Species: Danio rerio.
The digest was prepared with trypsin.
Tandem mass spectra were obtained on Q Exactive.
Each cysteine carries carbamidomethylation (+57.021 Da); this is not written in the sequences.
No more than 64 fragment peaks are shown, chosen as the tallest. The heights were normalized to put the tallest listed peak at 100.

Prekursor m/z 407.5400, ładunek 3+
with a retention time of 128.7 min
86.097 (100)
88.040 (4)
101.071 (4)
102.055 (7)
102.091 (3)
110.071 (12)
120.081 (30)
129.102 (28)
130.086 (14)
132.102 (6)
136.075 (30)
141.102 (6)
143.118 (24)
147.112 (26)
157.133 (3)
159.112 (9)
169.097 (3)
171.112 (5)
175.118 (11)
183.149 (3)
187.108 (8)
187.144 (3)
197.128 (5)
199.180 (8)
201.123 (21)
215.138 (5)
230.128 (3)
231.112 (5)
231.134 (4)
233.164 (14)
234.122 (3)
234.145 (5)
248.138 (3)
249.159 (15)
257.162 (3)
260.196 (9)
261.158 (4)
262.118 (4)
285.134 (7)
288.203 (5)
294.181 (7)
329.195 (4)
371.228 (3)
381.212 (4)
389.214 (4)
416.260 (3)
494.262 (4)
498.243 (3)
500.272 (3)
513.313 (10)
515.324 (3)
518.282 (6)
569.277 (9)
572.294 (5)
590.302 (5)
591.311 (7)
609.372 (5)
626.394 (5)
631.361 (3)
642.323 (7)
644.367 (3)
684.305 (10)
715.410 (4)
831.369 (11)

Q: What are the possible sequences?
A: IYIFDAGHER [almost certain]

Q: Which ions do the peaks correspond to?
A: imm. L/I 86.097; imm. D 88.040; imm. E 102.055; imm. H 110.071; imm. F 120.081; imm. Y 136.075; y1 175.118; a2 249.159; y4 498.243; y5 569.277; y6 684.305; y7 831.369